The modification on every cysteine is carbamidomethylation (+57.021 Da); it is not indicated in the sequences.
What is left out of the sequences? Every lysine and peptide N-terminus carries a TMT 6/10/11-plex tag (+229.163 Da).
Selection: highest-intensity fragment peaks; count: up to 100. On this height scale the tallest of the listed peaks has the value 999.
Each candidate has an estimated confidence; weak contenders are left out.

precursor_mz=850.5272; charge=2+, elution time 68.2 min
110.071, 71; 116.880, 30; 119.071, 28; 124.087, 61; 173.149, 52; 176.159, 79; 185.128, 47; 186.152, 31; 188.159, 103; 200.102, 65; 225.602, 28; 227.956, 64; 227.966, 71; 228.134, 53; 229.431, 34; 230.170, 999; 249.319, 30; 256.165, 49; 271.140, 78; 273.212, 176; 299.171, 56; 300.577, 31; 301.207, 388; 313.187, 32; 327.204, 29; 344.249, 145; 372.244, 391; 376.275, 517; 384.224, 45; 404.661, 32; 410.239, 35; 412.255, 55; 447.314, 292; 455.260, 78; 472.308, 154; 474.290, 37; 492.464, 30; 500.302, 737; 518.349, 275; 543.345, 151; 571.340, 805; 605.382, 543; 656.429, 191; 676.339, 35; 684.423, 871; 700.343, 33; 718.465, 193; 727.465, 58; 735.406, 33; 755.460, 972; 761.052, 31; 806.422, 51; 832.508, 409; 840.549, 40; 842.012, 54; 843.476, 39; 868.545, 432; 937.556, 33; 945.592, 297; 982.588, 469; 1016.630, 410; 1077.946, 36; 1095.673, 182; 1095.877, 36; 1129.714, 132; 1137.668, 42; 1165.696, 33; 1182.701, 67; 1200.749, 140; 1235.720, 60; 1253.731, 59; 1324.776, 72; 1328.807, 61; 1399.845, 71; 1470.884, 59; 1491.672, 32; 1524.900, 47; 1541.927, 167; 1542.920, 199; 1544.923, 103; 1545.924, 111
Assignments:
376.275: y(1)
447.314: y(2)
518.349: y(3)
605.382: y(4)
718.465: y(5)
832.508: y(6)
945.592: y(7)
1016.630: y(8)
1129.714: y(9)
1200.749: y(10)
1328.807: y(11)
1399.845: y(12)
301.207: b(1)
372.244: b(2)
500.302: b(3)
571.340: b(4)
684.423: b(5)
755.460: b(6)
868.545: b(7)
982.588: b(8)
1095.673: b(9)
1182.701: b(10)
1253.731: b(11)
1324.776: b(12)
1235.720: b(11)-H2O
273.212: a(1)
344.249: a(2)
472.308: a(3)
543.345: a(4)
656.429: a(5)
727.465: a(6)
840.549: a(7)
842.012: prec-NH3++
185.128: internal-AL
200.102: internal-AQ
228.134: internal-IN
256.165: internal-ALA
271.140: internal-AQA
299.171: internal-AIN
313.187: internal-QAL
384.224: internal-AQAL
412.255: internal-LAIN
230.170: whole tag
Top hit: AAQALAINISAAK
Est. probability: 0.99
Runners-up: none
Modifications: only the fixed ones | Calculated mass: 1699.0398 Da | Backbone bonds with an ion: 12 of 12 | Source protein: Chaperonin containing TCP1 subunit 6 (CCT6, Q9VXQ5) | Position in protein: 16-28 | Precursor neutral mass: 1699.040 Da

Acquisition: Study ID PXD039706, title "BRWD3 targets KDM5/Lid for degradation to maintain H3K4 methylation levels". Organism(s): Drosophila melanogaster. Conditions of this sample: material: embryos; time: 18-24 h after egg laying; extract: anti-HA immunoprecipitation; mixed conditions: BRWD3-HA IP and Oregon-R control IP, 3 replicates each. The proteins underwent trypsin digestion. The instrument in this experiment was Orbitrap Fusion; ions were fragmented by HCD.